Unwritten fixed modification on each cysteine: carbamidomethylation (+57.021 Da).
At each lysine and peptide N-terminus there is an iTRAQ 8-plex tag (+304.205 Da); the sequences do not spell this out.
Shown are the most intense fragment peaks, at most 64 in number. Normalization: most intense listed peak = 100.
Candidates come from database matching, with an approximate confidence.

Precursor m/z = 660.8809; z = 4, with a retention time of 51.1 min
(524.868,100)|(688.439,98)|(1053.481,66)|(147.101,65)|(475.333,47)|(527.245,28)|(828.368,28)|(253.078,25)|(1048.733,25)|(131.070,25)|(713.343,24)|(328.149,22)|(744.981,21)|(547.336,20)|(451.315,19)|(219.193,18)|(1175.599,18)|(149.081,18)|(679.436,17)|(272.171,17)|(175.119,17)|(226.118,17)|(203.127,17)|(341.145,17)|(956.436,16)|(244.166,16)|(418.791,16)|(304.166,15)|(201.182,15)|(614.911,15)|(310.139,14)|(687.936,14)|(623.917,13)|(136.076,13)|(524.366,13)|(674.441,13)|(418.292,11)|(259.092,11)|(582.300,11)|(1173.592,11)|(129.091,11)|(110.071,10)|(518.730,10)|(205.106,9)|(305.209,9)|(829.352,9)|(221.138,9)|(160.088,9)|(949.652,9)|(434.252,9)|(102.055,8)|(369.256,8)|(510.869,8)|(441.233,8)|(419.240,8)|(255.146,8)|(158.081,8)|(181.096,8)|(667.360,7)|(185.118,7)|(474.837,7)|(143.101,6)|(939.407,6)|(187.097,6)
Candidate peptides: {"KVLVPTEIVPQDMYFPR": 0.99}
Modifications: only the fixed ones
Chemical formula: C109[13C]14H198N28[15N]2O31S
Calculated monoisotopic mass: 2639.4970 Da
Intensity explained: 60%
Backbone bonds with an ion: 15 of 16
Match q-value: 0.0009
Labelled peaks:
m/z 102.06: E immonium
m/z 136.08: Y immonium
m/z 175.12: y1
m/z 226.12: internal PQ
m/z 255.15: y2-17
m/z 272.17: y2
m/z 305.21: whole tag
m/z 310.14: internal PTE-18
m/z 328.15: internal PTE
m/z 341.15: internal PQD
m/z 369.26: b1^2
m/z 418.79: b2^2
m/z 419.24: y3
m/z 441.23: internal PTEI
m/z 475.33: b3^2
m/z 518.73: y8-17^2
m/z 524.87: b4^2
m/z 527.25: y8^2
m/z 582.30: y4
m/z 614.91: b6-18^2
m/z 623.92: b6^2
m/z 679.44: b7-18^2
m/z 688.44: b7^2
m/z 713.34: y5
m/z 744.98: b8^2
m/z 828.37: y6
m/z 939.41: y7-17
m/z 949.65: b3
m/z 956.44: y7
m/z 1048.73: b4
m/z 1053.48: y8

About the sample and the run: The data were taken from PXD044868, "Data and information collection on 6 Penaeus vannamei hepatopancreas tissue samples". Source organism: Penaeus vannamei. Sample details: material: hepatopancreas; treatment: white spot syndrome virus infection; time: 12 h post infection. Digested with trypsin. The instrument used was Q Exactive HF.